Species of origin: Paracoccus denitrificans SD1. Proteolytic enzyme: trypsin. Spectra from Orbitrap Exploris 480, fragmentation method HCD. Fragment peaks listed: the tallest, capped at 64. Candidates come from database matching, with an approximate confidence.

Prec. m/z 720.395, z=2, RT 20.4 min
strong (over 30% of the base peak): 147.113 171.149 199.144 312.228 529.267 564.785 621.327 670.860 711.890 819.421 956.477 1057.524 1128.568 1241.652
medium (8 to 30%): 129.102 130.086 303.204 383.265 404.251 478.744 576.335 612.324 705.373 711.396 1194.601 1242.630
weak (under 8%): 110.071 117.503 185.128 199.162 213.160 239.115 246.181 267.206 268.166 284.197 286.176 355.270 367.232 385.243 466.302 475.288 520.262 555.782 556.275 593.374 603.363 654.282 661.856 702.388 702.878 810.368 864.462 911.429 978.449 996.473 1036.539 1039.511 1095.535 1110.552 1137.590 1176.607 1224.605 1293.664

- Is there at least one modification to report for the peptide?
  None to report.

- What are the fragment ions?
  147.113,y1 +K
246.181,y2 +V
303.204,y3 +G
404.251,y4 +T
475.288,y5 +A
576.335,y6 +T
705.373,y7 +E
819.421,y8 +N
956.477,y9 +H
478.744,y9^2
1057.524,y10 +T
529.267,y10^2
1128.568,y11 +A
564.785,y11^2
1241.652,y12 +L
621.327,y12^2
670.860,y13^2 +V
199.144,b2 +VV
312.228,b3 +L
383.265,b4 +A
864.462,b8
1036.539,b10 +TA
1137.590,b11 +T
1194.601,b12 +G
1293.664,b13 +V
129.102,y1-H2O
130.086,y1-NH3
286.176,y3-NH3
1039.511,y10-H2O
520.262,y10-H2O^2
1110.552,y11-H2O
555.782,y11-H2O^2
556.275,y11-NH3^2
612.324,y12-H2O^2
661.856,y13-H2O^2
466.302,b5-H2O
603.363,b6-H2O
1176.607,b12-H2O
171.149,a2
355.270,a4
711.396,precursor-H2O^2
711.890,precursor-NH3^2
185.128,LA internal
213.160,VL internal
239.115,TH internal
284.197,VLA internal
385.243,VLAT internal
110.071,imm. H

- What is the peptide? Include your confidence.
  #1 VVLATHNETATGVK, probability 0.99

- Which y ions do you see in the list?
  y1, y2, y3, y4, y5, y6, y7, y8, y9, y10, y11, y12 and y13.

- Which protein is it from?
  L-aspartate--glyoxylate aminotransferase (bhcA, A1B8Z3), residues 135 to 148.

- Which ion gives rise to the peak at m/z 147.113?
  What appears at m/z 147.113 is y1, namely the last residue (K), charge 1+.